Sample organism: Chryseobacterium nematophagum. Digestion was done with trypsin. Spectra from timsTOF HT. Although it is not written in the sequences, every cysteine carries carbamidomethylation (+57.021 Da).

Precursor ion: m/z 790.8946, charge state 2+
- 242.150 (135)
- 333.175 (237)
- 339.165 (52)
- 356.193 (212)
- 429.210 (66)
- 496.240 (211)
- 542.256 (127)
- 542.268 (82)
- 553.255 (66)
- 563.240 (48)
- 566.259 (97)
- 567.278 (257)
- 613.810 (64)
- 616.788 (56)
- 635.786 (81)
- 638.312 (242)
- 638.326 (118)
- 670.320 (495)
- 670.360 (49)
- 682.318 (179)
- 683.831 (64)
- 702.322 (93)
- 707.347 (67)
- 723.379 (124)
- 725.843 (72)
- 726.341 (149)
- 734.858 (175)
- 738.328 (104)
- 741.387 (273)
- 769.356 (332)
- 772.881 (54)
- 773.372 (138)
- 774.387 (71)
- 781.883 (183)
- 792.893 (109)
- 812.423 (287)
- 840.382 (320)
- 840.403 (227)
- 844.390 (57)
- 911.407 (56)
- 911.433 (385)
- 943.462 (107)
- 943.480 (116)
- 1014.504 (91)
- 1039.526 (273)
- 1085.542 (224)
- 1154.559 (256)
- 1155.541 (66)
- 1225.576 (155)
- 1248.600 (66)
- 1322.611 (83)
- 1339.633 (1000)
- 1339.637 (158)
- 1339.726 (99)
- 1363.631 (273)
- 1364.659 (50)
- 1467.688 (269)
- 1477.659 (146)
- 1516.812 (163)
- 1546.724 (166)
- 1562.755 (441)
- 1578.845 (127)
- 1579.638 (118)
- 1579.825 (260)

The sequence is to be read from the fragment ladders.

With a charge of 2+, the precursor at m/z 790.8946 amounts to 1579.775 Da as a neutral molecule.

y ladder, starting at 19.018 for water plus a proton, read from the C-terminus:
y ion 333.175: +314.157 = a mass that would fit K + W, or Q + W
y ion 496.240: +163.065 = Y
y ion 567.278: +71.038 = A
y ion 638.312: +71.034 = A
y ion 769.356: +131.044 = M
y ion 840.382: +71.026 = A
y ion 911.433: +71.051 = A
y ion 1039.526: +128.093 = K
y ion 1154.559: +115.033 = tentatively D
y ion 1225.576: +71.017 = A
y ion 1339.633: +114.057 = N
y ion 1467.688: +128.055 = Q
Between the last y ion and the whole peptide (MH+): 113.09 = L/I

The b series goes from the N-terminus, and its starting value is a proton (1.007):
b2 242.150: +241.143 = a mass that would fit L/I + Q
b3 356.193: +114.043 = N
b ion 542.256: +186.063 = a mass that would fit W, or A + D, or E + G
b ion 670.360: +128.104 = K
b ion 741.387: +71.027 = A
b ion 812.423: +71.036 = A
b ion 943.462: +131.039 = M
b ion 1014.504: +71.042 = A
b ion 1085.542: +71.038 = A
b ion 1248.600: +163.058 = Y
b ion 1363.631: +115.031 = D
Delta (MH+ - H2O - last b): 199.14 = a mass that would fit A + K

The steps fix LQNA<115.033>KAAMAAYD<199.14>, where a mass stands for residues that they leave open. L = Leu or Ile.

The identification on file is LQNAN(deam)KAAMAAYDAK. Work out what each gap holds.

The gap of 115.033 is N(deam), calculated 115.027.
The gap of 199.14 is AK, calculated 199.132.
Its calculated mass is 1579.766 Da, and the precursor gives 1579.775.

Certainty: confident
Fragment annotation:
1339.633: y13
670.320: y13++
911.433: y9
769.356: y7
840.382: y8
812.423: b8
1363.631: b13
741.387: b7
1039.526: y10
1467.688: y14
567.278: y5
1154.559: y11
638.312: y6
333.175: y3
1085.542: b11
356.193: b3
496.240: y4
781.883: prec-H2O++
682.318: b13++
1225.576: y12
242.150: b2
542.256: b5
723.379: b7-H2O
943.462: b9
1014.504: b10
1322.611: y13-NH3
725.843: y14-NH3++
1248.600: b12
429.210: internal-NAN(deam)K
339.165: b3-NH3
670.360: b6